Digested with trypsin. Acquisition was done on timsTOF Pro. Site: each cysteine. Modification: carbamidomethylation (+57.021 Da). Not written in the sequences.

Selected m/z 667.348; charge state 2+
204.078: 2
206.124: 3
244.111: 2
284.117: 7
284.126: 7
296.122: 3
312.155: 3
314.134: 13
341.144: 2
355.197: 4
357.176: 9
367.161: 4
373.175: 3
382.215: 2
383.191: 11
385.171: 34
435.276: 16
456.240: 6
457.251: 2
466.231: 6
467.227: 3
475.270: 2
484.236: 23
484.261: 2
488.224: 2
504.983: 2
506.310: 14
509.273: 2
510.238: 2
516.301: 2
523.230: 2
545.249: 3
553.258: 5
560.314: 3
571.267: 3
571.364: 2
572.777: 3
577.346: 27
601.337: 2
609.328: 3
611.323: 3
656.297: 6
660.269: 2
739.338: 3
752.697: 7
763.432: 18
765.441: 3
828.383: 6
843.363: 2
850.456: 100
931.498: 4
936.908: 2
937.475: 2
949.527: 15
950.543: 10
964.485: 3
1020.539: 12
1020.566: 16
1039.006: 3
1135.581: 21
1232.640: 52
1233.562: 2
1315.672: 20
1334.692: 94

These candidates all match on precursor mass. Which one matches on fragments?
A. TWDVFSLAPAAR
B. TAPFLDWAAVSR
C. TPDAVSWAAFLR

Answer: C
Ion types: b and y; matched: 1 for A, 1 for B and 16 for C.

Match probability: 0.99
Annotated peaks: 435.276 -> y3, 506.310 -> y4, 577.346 -> y5, 763.432 -> y6, 382.215 -> y6^2, 850.456 -> y7, 949.527 -> y8, 475.270 -> y8^2, 1020.566 -> y9, 1135.581 -> y10, 1232.640 -> y11, 314.134 -> b3, 385.171 -> b4, 484.236 -> b5, 571.267 -> b6, 828.383 -> b8, 560.314 -> y5-17, 931.498 -> y8-18, 296.122 -> b3-18, 367.161 -> b4-18, 466.231 -> b5-18, 553.258 -> b6-18, 739.338 -> b7-18, 357.176 -> a4, 284.126 -> int(PDA), 383.191 -> int(PDAV)